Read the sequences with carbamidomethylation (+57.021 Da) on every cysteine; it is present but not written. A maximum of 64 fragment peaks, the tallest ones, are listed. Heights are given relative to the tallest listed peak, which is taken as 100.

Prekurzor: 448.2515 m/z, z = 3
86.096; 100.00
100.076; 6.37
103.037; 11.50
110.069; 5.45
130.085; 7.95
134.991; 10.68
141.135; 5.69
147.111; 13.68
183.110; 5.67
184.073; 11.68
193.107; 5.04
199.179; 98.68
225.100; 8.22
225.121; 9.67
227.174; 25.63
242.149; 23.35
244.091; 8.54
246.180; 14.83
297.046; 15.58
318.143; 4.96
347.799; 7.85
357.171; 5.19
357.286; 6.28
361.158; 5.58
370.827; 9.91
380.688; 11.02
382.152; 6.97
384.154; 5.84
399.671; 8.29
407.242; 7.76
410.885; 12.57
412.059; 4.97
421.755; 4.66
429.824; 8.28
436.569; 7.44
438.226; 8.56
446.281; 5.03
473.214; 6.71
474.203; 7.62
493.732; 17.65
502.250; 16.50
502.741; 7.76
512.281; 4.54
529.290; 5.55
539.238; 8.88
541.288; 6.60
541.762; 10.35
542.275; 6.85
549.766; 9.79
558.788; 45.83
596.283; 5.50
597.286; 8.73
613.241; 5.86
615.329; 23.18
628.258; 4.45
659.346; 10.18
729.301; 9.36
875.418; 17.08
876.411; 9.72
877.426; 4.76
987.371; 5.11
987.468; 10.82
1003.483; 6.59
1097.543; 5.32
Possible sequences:
#1 LLLQDTFHEVK (prob. 0.99)
Mods: none | Theoretical neutral mass: 1341.7293 Da | Mass error: +2.5 ppm | Protein match: GBF-interacting protein 1 N-terminal domain-containing protein (L484_004857, W9QMQ8) | Protein positions: 51-61 | Observed mass: 1341.733 Da
Ions assigned:
86.096,L/I immonium
199.179,a2
558.788,y9^2+
227.174,b2
242.149,int LQ
615.329,y10^2+
493.732,y8-NH3^2+
875.418,y7
502.250,y8^2+
246.180,y2
147.111,y1
659.346,y5
244.091,int QD
130.085,y1-NH3
1003.483,y8
110.069,H immonium
1097.543,b9
512.281,y4

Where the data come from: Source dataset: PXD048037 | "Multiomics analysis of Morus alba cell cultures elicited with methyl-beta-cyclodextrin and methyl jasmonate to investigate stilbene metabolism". The specimen is from Morus alba. Experimental condition: material: suspension culture cells; extract: total protein, phenol extraction, tryptic digest; time: 48 h. The enzyme used for digestion was trypsin. Mass spectrometer 6550 iFunnel Q-TOF LC/MS, fragmentation CID.